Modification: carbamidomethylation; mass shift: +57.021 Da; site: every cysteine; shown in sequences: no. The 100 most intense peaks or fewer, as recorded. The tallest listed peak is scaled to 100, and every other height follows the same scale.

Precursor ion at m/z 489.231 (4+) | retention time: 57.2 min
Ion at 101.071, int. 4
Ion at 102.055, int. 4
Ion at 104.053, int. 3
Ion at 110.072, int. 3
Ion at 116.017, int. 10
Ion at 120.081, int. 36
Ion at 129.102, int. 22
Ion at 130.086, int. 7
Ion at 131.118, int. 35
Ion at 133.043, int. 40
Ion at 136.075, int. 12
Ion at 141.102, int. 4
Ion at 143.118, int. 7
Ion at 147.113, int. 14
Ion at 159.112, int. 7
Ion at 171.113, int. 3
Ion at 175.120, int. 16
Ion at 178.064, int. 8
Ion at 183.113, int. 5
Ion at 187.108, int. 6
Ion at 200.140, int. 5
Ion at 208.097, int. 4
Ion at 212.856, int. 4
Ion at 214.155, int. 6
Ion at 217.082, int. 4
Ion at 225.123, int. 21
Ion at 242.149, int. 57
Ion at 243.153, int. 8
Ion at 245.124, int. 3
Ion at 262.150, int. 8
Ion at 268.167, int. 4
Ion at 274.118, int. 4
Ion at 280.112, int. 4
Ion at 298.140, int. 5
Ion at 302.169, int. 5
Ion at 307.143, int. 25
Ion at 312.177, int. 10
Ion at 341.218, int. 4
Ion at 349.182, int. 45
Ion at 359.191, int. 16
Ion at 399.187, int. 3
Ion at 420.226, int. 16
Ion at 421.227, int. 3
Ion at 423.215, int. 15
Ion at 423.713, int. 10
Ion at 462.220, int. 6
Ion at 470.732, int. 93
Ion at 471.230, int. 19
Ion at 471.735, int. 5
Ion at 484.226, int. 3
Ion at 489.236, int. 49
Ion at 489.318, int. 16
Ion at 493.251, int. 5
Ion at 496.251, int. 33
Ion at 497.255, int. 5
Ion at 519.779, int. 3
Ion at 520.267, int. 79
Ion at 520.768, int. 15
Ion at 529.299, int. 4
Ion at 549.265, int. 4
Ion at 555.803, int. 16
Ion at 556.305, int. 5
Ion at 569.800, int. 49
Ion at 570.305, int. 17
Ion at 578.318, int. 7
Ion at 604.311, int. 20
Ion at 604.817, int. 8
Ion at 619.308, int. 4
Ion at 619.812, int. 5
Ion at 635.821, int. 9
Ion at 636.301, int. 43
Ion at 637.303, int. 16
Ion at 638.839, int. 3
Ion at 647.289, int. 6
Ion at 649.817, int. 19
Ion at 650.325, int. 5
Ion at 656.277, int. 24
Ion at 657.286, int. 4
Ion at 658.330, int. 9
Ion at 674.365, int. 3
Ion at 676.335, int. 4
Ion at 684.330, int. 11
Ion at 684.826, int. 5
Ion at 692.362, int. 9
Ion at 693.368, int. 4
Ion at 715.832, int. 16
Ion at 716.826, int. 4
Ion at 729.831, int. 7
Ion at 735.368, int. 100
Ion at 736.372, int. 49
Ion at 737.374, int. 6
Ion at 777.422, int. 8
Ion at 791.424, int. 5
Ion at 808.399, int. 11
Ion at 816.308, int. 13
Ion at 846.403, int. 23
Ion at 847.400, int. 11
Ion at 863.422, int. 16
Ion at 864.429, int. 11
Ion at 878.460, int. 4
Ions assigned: y1 = 175.120, y2 = 262.150, y3 = 349.182, y4 = 496.251, y5 = 656.277, y6 = 816.308, b8^2+ = 470.732, b9^2+ = 520.267, b10^2+ = 569.800, b11^2+ = 649.817, b12^2+ = 729.831, y2-NH3 = 245.124, b7-NH3 = 808.399, b8-NH3^2+ = 462.220, Q immonium = 101.071, E immonium = 102.055, F immonium = 120.081, C(cam) immonium = 133.043, b8^2+ 13C = 471.230, b8^2+ 13C2 = 471.735, y4 13C = 497.255, b9^2+ 13C = 520.768, b10^2+ 13C = 570.305, y5 13C = 657.286
Hits:
1. RQEASRPDVVCCFSSR (very high)
Backbone bonds with an ion: 8 of 15; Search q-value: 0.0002; From protein: NPC1-like intracellular cholesterol transporter 1 (Npc1l1, Q6T3U4)

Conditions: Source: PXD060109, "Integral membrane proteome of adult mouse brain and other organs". The material is from Mus musculus. The sample: genotype: wild type; material: intestine; extract: integral membrane fraction (carbonate-extracted); time: adult. Digested with trypsin.